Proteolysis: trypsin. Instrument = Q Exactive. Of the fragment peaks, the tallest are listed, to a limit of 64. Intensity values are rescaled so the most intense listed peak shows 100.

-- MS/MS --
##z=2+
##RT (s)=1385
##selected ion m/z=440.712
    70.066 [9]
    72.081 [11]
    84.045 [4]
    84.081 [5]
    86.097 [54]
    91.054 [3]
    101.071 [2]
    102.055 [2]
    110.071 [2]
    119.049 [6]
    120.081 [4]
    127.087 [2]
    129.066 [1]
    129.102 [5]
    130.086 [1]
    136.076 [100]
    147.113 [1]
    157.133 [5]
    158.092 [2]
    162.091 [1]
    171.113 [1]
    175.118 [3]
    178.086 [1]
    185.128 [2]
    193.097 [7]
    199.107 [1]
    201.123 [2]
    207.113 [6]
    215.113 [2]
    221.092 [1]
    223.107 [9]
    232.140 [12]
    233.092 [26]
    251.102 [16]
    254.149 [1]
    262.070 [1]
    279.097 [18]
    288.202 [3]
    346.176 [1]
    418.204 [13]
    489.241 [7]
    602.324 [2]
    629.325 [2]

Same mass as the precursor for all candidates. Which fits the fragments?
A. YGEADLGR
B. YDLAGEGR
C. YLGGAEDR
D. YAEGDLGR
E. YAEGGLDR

Option B. b and y ions matched to peaks: 3 for A, 6 for B, 1 for C, 2 for D and 1 for E.

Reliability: 99%
Interpreted peaks: 84.045 immonium E-H2O, 86.097 immonium L/I, 101.071 AG-CO internal, 102.055 immonium E, 129.066 AG internal, 136.076 immonium Y, 157.133 LA-CO internal, 158.092 y(1)-NH3+, 175.118 y(1)+, 185.128 LA internal, 215.113 y(2)-NH3+, 232.140 y(2)+, 251.102 a(2)+, 279.097 b(2)+, 418.204 y(4)+, 489.241 y(5)+, 602.324 y(6)+